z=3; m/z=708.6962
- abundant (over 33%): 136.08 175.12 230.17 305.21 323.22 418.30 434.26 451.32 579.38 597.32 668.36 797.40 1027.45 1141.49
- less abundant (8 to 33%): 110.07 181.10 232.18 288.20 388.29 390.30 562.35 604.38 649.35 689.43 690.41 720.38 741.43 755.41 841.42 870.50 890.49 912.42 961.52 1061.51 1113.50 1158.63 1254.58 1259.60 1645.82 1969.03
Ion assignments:
451.32: y1 +K[+304.2071]
579.38: y2 +Q
870.50: y4 +YQ
434.26: b1 +[+304.2071]-E
597.32: b2 +Y
668.36: b3 +A
797.40: b4 +E
912.42: b5 +D
1027.45: b6 +D
1141.49: b7 +N
1254.58: b8 +I
562.35: y2-NH3
689.43: y3-H2O
690.41: y3-NH3
1113.50: a7
136.08: immonium Y
305.21: intact tag
Peptide candidates:
1) [+304.2071]-EYAEDDNIYQQK[+304.2071] - 99%
Modified residues: a TMTpro tag on the N-terminus and a TMTpro tag on K12
Monoisotopic mass: 2123.0668 Da
Cleavages seen: 10 of 11
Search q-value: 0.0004
Protein: Ubiquitin thioesterase OTUB1 (Otub1, Q7TQI3)
Precursor neutral mass: 2123.067 Da

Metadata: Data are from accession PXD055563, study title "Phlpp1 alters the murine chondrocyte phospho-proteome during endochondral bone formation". Sample source (organism): Mus musculus. The sample: material: chondrocytes; extract: total protein (unenriched); fraction: 01. Digestion enzyme: trypsin. Instrument used: Orbitrap Fusion Lumos.